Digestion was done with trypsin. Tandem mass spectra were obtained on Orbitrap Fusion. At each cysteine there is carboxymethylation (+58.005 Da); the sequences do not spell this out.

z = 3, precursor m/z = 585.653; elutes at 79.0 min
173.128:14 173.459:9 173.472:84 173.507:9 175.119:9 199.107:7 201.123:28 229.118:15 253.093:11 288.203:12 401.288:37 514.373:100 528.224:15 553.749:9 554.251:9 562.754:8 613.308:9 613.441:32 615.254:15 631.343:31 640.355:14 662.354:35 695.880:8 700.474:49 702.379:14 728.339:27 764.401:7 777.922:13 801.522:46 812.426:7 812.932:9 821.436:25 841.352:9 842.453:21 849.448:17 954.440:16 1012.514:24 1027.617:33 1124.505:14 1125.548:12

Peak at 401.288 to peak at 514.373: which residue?
The spacing of 113.085 matches leucine or isoleucine (L/I), whose residue mass is 113.084.

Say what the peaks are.
- a2, 173.13
- y1, 175.12
- b2, 201.12
- HD internal, 253.09
- y2, 288.20
- y3, 401.29
- y4, 514.37
- FQHD internal, 528.22
- b10-18^2+, 562.75
- b5, 613.31
- y5, 613.44
- y11^2+, 640.36
- y6, 700.47
- b6, 728.34
- y13^2+, 777.92
- y7, 801.52
- y14-18^2+, 812.43
- y14-18^2+ M+1, 812.93
- y14^2+, 821.44
- b8, 954.44
- y9, 1027.62
- b10-18, 1124.51

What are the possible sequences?
LSFQHDPETSVLILR [confident, 99%]

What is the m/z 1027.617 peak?
You are looking at y9 at m/z 1027.617, which corresponds to the last 9 residues (PETSVLILR), charge 1+.